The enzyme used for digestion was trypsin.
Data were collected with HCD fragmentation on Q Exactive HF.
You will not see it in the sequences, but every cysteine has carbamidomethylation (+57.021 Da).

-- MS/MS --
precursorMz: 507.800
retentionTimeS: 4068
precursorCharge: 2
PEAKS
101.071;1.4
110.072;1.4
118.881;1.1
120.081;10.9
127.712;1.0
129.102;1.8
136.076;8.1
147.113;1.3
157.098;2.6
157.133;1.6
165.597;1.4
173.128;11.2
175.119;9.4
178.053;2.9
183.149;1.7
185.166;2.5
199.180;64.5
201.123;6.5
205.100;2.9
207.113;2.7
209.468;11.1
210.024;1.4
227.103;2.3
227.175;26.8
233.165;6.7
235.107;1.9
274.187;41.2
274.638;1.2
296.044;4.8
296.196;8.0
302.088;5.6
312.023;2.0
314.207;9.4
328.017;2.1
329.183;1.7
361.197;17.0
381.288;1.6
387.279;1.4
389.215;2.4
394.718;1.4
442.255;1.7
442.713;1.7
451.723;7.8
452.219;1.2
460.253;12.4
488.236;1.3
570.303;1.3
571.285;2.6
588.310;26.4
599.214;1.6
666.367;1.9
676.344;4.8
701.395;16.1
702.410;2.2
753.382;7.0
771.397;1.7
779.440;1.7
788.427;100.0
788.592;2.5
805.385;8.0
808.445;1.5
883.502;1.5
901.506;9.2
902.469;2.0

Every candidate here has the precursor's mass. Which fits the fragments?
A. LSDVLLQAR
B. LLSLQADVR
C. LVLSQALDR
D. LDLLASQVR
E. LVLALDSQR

B
Series b and y, matched ions: 3 for A, 11 for B, 2 for C, 3 for D and 2 for E.

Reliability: almost certain
Fragment assignments:
ion	m/z
imm. Q	101.071
internal LS-28	173.128
y1	175.119
a2	199.180
internal LS	201.123
b2	227.175
y2	274.187
b3-18	296.196
b3	314.207
internal SLQ	329.183
y3	389.215
y7^2+	394.718
y8-18^2+	442.255
y4	460.253
y5-18	570.303
y5-17	571.285
y5	588.310
y6	701.395
y7-17	771.397
y7	788.427
y8-18	883.502
y8	901.506